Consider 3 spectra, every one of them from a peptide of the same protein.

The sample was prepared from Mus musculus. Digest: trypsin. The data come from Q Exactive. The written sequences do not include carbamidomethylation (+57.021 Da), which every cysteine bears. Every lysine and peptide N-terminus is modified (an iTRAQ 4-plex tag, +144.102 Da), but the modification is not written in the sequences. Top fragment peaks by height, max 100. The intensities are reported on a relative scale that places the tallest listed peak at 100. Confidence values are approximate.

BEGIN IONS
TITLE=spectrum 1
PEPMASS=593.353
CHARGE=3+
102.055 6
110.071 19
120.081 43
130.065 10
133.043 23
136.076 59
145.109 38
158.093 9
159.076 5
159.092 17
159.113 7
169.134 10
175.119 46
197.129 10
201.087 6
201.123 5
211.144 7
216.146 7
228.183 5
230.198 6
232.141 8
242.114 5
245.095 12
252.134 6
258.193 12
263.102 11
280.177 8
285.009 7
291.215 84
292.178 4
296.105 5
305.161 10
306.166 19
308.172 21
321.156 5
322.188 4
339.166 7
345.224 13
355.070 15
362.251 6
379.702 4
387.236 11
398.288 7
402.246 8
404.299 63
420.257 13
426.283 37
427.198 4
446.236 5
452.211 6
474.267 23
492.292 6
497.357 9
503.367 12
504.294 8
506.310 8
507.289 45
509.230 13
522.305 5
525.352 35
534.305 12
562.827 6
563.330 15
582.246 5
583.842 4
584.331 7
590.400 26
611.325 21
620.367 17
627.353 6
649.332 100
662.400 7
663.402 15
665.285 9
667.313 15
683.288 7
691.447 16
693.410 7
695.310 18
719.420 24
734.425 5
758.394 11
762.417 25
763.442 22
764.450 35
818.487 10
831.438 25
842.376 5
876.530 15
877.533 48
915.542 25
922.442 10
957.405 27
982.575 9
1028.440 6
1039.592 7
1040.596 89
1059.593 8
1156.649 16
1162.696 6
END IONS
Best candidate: APLVPPGSPVVNALFR, 99%
Fragment assignments: 175.119 is y1, 322.188 is y2, 506.310 is y4, 719.420 is y6, 818.487 is y7, 915.542 is y8, 1059.593 is y10, 1156.649 is y11, 627.353 is y12²⁺, 216.146 is b1, 426.283 is b3, 525.352 is b4, 158.093 is y1-NH3, 305.161 is y2-NH3, 398.288 is a3, 497.357 is a4, 120.081 is F immonium, 145.109 is whole tag

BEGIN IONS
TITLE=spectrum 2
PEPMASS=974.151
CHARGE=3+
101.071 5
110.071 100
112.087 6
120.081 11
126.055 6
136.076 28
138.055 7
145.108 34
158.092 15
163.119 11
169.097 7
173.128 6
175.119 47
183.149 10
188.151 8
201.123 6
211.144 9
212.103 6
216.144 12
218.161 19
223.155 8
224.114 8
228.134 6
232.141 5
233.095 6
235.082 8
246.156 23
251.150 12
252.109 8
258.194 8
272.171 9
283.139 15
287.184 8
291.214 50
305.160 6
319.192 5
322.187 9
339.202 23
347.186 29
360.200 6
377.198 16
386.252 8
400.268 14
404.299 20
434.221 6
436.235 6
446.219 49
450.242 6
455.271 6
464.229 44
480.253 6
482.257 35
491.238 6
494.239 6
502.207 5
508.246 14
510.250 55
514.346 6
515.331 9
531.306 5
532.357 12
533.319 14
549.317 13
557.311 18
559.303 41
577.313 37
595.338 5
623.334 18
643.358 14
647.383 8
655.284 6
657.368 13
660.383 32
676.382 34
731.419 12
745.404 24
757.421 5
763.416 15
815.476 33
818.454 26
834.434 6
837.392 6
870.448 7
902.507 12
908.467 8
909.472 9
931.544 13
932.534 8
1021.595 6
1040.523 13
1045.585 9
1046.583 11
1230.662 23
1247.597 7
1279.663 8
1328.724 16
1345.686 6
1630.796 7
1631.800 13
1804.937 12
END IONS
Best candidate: TMSIVSYNHLGNNDGQNLSAPLQFR, 99%
Fragment assignments: 175.119 is y1, 322.187 is y2, 450.242 is y3, 660.383 is y5, 731.419 is y6, 818.454 is y7, 931.544 is y8, 1045.585 is y9, 1230.662 is y11, 1345.686 is y12, 1630.796 is y15, 246.156 is b1, 377.198 is b2, 464.229 is b3, 577.313 is b4, 676.382 is b5, 763.416 is b6, 1040.523 is b8, 158.092 is y1-NH3, 305.160 is y2-NH3, 643.358 is y5-NH3, 446.219 is b3-H2O, 559.303 is b4-H2O, 745.404 is b6-H2O, 908.467 is b7-H2O, 837.392 is b14-NH3²⁺, 218.161 is a1, 436.235 is a3, 549.317 is a4, 169.097 is int(AP), 173.128 is int(SI-CO), 183.149 is int(PL-CO), 201.123 is int(SI), 211.144 is int(PL), 223.155 is int(HL-CO), 224.114 is int(NH-CO), 228.134 is int(NL), 251.150 is int(HL), 252.109 is int(NH), 339.202 is int(PLQ), 502.207 is int(SYNH), 101.071 is Q immonium, 110.071 is H immonium, 112.087 is R-NH3 immonium, 120.081 is F immonium, 136.076 is Y immonium, 145.108 is whole tag, 909.472 is b7-H2O iso1, 1046.583 is y9 iso1

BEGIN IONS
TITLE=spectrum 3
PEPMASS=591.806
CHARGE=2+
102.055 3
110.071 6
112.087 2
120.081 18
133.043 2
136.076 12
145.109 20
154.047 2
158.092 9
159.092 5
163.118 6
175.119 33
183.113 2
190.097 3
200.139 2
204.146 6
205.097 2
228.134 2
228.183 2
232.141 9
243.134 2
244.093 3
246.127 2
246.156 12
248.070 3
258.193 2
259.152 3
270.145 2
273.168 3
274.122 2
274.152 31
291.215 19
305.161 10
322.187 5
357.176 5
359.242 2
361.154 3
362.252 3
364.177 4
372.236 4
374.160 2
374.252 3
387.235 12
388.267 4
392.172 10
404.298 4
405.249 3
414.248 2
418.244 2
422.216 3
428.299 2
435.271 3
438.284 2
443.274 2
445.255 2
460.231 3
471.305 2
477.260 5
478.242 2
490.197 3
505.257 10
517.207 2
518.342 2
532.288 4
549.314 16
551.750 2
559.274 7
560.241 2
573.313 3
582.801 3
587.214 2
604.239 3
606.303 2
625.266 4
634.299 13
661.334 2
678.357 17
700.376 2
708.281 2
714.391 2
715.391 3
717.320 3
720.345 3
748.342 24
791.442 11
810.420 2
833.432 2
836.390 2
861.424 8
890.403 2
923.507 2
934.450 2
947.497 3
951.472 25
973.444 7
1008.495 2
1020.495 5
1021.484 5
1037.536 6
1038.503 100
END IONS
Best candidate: SCIENIFR, 99%
Fragment assignments: 175.119 is y1, 322.187 is y2, 435.271 is y3, 549.314 is y4, 678.357 is y5, 791.442 is y6, 951.472 is y7, 232.141 is b1, 392.172 is b2, 505.257 is b3, 634.299 is b4, 748.342 is b5, 861.424 is b6, 1008.495 is b7, 158.092 is y1-NH3, 305.161 is y2-NH3, 418.244 is y3-NH3, 532.288 is y4-NH3, 661.334 is y5-NH3, 934.450 is y7-NH3, 374.160 is b2-H2O, 204.146 is a1, 364.177 is a2, 477.260 is a3, 606.303 is a4, 720.345 is a5, 833.432 is a6, 582.801 is precursor-H2O²⁺, 357.176 is int(IEN), 517.207 is int(CIEN), 102.055 is E immonium, 112.087 is R-NH3 immonium, 120.081 is F immonium, 133.043 is C(cam) immonium, 145.109 is whole tag

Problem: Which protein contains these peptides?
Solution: Inositol-3-phosphate synthase 1 (Isyna1, Q9JHU9).

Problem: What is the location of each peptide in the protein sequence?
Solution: TMSIVSYNHLGNNDGQNLSAPLQFR (326-350), APLVPPGSPVVNALFR (466-481), SCIENIFR (484-491).

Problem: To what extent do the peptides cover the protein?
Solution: The protein has 557 residues and they cover 49 of them (9%).